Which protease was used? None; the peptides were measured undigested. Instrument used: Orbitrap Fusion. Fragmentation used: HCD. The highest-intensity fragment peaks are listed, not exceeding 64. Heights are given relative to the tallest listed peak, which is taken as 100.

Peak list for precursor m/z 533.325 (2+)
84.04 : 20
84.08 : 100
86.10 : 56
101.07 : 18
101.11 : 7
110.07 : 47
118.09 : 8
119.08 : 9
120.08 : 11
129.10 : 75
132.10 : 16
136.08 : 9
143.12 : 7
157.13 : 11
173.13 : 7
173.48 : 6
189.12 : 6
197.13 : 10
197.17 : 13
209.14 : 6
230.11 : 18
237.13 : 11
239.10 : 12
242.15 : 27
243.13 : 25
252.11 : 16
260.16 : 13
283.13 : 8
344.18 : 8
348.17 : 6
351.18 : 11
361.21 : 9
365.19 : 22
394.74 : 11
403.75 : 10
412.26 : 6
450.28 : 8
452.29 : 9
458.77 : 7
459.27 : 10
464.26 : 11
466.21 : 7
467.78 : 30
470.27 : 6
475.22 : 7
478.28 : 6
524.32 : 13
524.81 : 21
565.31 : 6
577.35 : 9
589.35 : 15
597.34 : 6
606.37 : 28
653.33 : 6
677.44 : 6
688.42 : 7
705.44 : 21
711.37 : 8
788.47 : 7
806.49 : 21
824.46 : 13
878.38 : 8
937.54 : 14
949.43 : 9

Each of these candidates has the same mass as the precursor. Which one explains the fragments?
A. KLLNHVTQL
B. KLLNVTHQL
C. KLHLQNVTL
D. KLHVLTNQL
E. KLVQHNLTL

Pick A, KLLNHVTQL.

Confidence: secure
Peak annotations: Imm-Q-NH3 84.04 | Imm-K-NH3 84.08 | Imm-L/I 86.10 | Imm-Q 101.07 | a1+ 101.11 | Imm-H 110.07 | y1+ 132.10 | int HV-CO 209.14 | int TQ 230.11 | int HV 237.13 | y2-H2O+ 242.15 | y2-NH3+ 243.13 | int NH 252.11 | y2+ 260.16 | y3-NH3+ 344.18 | int NHV 351.18 | y3+ 361.21 | int LNH 365.19 | b7-H2O++ 394.74 | b7++ 403.75 | b4-NH3+ 452.29 | b8-H2O++ 458.77 | b8-NH3++ 459.27 | int LNHV 464.26 | b8++ 467.78 | int LLNH 478.28 | p-H2O++ 524.32 | p-NH3++ 524.81 | b5-NH3+ 589.35 | y5+ 597.34 | b5+ 606.37 | a6+ 677.44 | b6-NH3+ 688.42 | b6+ 705.44 | y6+ 711.37 | b7-H2O+ 788.47 | b7+ 806.49 | y7+ 824.46 | y8+ 937.54